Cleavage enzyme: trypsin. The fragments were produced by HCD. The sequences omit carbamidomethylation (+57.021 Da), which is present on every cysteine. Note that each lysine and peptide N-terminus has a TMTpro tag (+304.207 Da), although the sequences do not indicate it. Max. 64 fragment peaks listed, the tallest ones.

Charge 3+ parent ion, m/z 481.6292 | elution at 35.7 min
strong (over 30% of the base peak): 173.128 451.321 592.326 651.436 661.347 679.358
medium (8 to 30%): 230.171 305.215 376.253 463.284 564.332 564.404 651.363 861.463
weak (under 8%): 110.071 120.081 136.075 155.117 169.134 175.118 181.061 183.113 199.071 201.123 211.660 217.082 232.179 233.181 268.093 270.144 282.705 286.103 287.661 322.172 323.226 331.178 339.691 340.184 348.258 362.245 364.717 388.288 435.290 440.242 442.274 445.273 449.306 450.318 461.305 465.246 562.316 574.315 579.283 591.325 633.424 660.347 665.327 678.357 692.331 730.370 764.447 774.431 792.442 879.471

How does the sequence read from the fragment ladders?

At charge 3+, a precursor m/z of 481.6292 gives a neutral mass of 1441.866 Da.

The y ladder begins at 19.018 (water plus a proton) and is read from the C-terminus:
y1 451.321: +432.303 = K(+304.21)
y2 564.404: +113.083 = L/I
y3 651.436: +87.032 = S
MH+ minus the last y ion: 791.44 = a stretch of undetermined residues

b fragments, read from the N-terminus, starting with one proton (1.007):
b1 376.253: +375.246 = A with the terminal +304.21
b2 463.284: +87.031 = S
b3 592.326: +129.042 = E
b4 679.358: +87.032 = S
b5 792.442: +113.084 = L/I
b6 879.471: +87.029 = S
Mass difference, last b ion to MH+ minus H2O: 545.39 = a gap that could be K(+304.21) + L/I

Matched to ASESISLK, 1441.864 Da calc. Note that the steps do not separate L from I.

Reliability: 99%
Assigned peaks: 173.128 -> int. SI-CO, 183.113 -> int. SI-H2O, 199.071 -> int. SE-H2O, 201.123 -> int. SI, 217.082 -> int. SE, 282.705 -> y2++, 305.215 -> tag ion, 348.258 -> a1, 376.253 -> b1, 435.290 -> a2, 445.273 -> b2-H2O, 451.321 -> y1, 463.284 -> b2, 564.332 -> a3, 564.404 -> y2, 574.315 -> b3-H2O, 592.326 -> b3, 633.424 -> y3-H2O, 651.363 -> a4, 651.436 -> y3, 661.347 -> b4-H2O, 679.358 -> b4, 764.447 -> a5, 774.431 -> b5-H2O, 792.442 -> b5, 861.463 -> b6-H2O, 879.471 -> b6